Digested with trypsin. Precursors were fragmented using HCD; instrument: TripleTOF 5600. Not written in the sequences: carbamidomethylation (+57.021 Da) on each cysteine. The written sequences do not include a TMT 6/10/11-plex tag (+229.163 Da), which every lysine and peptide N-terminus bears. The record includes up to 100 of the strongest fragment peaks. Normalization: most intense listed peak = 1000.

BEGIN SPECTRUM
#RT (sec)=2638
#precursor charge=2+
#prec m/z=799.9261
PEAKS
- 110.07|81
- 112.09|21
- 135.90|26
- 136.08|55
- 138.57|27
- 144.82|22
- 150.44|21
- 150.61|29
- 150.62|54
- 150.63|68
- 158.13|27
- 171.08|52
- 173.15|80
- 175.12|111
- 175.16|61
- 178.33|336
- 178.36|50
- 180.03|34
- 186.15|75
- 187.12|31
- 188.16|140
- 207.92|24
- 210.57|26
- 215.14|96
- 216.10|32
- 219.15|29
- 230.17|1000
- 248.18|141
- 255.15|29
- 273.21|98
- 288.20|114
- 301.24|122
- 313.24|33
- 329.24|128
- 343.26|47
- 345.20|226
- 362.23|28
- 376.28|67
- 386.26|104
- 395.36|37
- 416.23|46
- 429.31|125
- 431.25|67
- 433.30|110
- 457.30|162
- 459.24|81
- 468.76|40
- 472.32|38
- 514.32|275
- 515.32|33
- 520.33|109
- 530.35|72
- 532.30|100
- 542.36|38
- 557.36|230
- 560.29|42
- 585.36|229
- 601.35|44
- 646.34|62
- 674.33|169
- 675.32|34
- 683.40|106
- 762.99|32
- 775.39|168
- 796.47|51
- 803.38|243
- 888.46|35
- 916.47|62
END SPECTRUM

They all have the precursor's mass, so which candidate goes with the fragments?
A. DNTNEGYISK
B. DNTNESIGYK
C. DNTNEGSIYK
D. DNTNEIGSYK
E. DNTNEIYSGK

E
Per candidate, the matched b and y ions number 7 for A, 7 for B, 7 for C, 9 for D and 11 for E.

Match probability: 99%
Marked peaks:
136.08 → imm(Y)
230.17 → intact tag
345.20 → b1
376.28 → y1
431.25 → a2
433.30 → y2
459.24 → b2
520.33 → y3
532.30 → a3
560.29 → b3
646.34 → a4
674.33 → b4
683.40 → y4
775.39 → a5
796.47 → y5
803.38 → b5
916.47 → b6